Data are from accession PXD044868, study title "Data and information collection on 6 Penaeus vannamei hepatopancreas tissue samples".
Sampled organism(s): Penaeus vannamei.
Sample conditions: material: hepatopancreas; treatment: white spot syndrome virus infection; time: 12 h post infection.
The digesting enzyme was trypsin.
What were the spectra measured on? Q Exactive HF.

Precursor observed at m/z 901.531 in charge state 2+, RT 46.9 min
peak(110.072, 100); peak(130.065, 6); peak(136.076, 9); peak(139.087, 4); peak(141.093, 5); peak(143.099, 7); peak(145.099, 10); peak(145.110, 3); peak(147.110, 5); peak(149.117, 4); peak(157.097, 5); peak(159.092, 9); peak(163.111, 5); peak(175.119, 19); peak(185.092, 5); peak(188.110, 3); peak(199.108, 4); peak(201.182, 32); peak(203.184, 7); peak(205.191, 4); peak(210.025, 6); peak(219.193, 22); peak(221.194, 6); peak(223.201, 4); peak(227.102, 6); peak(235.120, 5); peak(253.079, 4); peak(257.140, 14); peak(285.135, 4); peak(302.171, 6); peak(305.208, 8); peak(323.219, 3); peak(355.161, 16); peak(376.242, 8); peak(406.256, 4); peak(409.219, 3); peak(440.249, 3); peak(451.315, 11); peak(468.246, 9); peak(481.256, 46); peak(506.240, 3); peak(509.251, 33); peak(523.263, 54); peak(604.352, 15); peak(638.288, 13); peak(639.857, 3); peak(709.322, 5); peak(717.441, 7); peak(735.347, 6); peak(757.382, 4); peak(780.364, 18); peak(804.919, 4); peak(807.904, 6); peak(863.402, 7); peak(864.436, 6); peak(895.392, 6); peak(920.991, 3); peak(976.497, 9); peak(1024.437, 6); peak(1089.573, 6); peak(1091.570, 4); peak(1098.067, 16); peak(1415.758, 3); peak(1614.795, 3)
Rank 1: (+304.21)-TIGEASEVLFK(+304.21) [low]
Precursor neutral mass: 1801.047 Da
Identified fragments: 406.256 (b1), 451.315 (y1), 1091.570 (b8)